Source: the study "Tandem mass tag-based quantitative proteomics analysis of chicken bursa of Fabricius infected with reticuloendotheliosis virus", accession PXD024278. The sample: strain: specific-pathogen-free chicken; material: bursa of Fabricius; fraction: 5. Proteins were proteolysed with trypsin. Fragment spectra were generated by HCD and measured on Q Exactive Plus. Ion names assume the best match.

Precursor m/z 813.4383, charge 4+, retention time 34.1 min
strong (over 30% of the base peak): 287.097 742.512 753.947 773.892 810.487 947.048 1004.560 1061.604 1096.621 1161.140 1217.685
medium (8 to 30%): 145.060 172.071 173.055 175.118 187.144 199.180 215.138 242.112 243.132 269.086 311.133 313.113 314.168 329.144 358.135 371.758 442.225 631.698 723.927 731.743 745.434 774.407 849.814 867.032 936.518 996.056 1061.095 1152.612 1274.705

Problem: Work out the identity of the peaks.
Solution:
y1	175.118
y4	742.512
y4^2	371.758
y11^2	753.947
y12^2	810.487
y13^2	867.032
y14^2	947.048
y14^3	631.698
y15^2	1004.560
y16^2	1061.095
y17^2	1096.621
y18^2	1161.140
y19^2	1217.685
y20^3	849.814
b2	173.055
b3	287.097
b4	358.135
y11-NH3^2	745.434
y15-NH3^2	996.056
y18-NH3^2	1152.612
b3-H2O	269.086
a2	145.060
internal GN	172.071
internal TL-CO	187.144
internal TL	215.138
internal LE	243.132
internal LEA	314.168
y16^2 M+1	1061.604

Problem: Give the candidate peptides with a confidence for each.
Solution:
* DGNASGTTLLEALDC(cam)ILPPTRPTDK(tmt)PLR - 99%

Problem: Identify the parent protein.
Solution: Elongation factor 1-alpha 1 (EEF1A, Q90835), residues 220 to 247 (other genes whose proteins hold it: 2).

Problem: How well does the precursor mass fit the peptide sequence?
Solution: By calculation the m/z is 813.4380, which means an error of +0.3 ppm.

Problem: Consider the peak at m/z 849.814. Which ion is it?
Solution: Ion: y20^3. m/z: 849.814. Corresponds to the last 20 residues (LLEALDCILPPTRPTDKPLR), charge 3+.

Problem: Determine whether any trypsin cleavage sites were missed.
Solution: Missed sites: 0.